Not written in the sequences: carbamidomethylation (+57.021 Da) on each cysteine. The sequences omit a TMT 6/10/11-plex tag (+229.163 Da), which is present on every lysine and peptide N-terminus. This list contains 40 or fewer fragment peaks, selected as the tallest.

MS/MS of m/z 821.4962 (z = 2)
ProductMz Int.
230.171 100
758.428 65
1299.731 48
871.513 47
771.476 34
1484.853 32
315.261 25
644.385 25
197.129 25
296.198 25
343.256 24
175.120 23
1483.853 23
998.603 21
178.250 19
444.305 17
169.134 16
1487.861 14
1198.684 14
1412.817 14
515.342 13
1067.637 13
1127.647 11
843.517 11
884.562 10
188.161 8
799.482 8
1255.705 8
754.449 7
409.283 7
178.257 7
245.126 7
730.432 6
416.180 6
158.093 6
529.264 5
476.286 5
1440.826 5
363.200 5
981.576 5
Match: ITAENIPVVITSR
ID confidence: near certain
Modifications: only the fixed ones; Elemental formula: C70[13C]4H129N18[15N]O22; Calculated monoisotopic mass: 1640.9664 Da; Precursor mass error: +7.0 ppm; Bond coverage: 10 of 12; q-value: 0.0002; Protein: asparaginase (Dhaf_3068, B8G030); Species: Desulfitobacterium hafniense; Neutral mass: 1640.978 Da
Assignments:
- 175.120: y1 +R
- 363.200: y3 +TS
- 476.286: y4 +I
- 771.476: y7 +PVV
- 884.562: y8 +I
- 998.603: y9 +N
- 1127.647: y10 +E
- 1198.684: y11 +A
- 1299.731: y12 +T
- 343.256: b1 +I
- 444.305: b2 +T
- 515.342: b3 +A
- 644.385: b4 +E
- 758.428: b5 +N
- 871.513: b6 +I
- 1067.637: b8 +PV
- 158.093: y1-NH3
- 245.126: y2-NH3
- 754.449: y7-NH3
- 981.576: y9-NH3
- 315.261: a1
- 730.432: a5
- 843.517: a6
- 169.134: int PV-CO
- 197.129: int PV
- 296.198: int PVV
- 409.283: int IPVV
- 416.180: int TAEN
- 230.171: cleaved tag

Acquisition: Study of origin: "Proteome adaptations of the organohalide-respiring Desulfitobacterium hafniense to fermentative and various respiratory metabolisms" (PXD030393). The biological source of the sample is Desulfitobacterium hafniense DCB-2. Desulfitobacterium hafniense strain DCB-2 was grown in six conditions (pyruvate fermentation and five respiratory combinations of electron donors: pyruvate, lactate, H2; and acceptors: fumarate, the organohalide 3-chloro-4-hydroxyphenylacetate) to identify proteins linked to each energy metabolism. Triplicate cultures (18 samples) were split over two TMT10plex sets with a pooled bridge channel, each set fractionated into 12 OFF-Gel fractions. The protein sample was treated with trypsin for digestion. The spectra come from Orbitrap Fusion Lumos, and fragmentation was by HCD.